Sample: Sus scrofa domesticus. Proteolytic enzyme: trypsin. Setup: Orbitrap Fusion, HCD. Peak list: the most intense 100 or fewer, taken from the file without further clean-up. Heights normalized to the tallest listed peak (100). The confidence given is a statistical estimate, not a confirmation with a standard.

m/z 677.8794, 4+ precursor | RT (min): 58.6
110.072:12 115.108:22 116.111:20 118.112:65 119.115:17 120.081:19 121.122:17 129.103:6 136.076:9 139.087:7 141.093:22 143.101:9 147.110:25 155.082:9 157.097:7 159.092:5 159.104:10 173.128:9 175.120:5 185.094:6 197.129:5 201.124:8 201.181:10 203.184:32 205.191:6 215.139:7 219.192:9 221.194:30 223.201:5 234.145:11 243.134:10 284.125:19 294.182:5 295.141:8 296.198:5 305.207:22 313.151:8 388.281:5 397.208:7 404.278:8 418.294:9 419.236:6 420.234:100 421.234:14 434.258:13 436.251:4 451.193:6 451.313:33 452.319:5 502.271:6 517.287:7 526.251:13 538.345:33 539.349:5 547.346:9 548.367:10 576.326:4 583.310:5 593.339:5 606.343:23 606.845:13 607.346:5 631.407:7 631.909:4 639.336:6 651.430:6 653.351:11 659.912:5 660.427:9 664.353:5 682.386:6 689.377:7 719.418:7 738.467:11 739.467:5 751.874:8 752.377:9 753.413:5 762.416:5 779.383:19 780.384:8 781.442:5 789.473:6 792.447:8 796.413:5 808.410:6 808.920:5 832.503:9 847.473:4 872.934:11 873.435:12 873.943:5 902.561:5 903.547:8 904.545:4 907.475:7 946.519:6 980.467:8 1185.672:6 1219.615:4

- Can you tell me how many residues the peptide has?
  Its length is 19 residues.

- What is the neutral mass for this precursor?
  Subtract 1.00728 from the m/z and multiply the result by 4: 2707.488 Da.

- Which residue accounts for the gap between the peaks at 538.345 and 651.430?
  Delta = 113.085; match: leucine or isoleucine (L/I) (residue mass 113.084).

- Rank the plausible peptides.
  {"DPFDK[+304.2054]PSQPGELEILSISK[+304.2054]": 0.99}

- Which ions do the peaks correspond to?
  tag reporter (115.108), tag reporter (116.111), tag reporter (118.112), tag reporter (119.115), tag reporter (121.122), a2 (185.094), y1 (451.313), y1 M+1 (452.319), y2 (538.345), y2 M+1 (539.349), y7^2 (547.346), y3 (651.430), y4 (738.467), y4 M+1 (739.467), b11^2 (751.874), b11^2 M+1 (752.377), b12^2 (808.410), b13^2 (872.934), b13^2 M+1 (873.435), b13^2 M+2 (873.943), b5 (907.475), b8 (1219.615)

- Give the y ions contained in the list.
  y1, y2, y3, y4 and y7.

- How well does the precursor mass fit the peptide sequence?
  The m/z should be 677.8796 in theory, so the error is -0.3 ppm.